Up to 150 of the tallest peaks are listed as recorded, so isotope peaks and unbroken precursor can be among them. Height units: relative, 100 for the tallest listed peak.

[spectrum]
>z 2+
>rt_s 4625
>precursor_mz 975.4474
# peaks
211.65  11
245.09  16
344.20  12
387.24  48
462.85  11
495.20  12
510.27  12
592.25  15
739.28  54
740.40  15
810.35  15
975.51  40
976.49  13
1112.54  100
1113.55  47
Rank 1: VPFC[+47.9847]PM[+15.9949]VGSEVYSTEIK - 0.40; or other - 0.60
Neutral mass: 1948.880 Da
Marked peaks: 344.20 b3; 495.20 b4; 592.25 b5; 739.28 b6

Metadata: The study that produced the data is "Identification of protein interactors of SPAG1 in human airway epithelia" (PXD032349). Sample species: Homo sapiens. Proteolysis: trypsin. Spectra were recorded on Q Exactive HF using HCD fragmentation.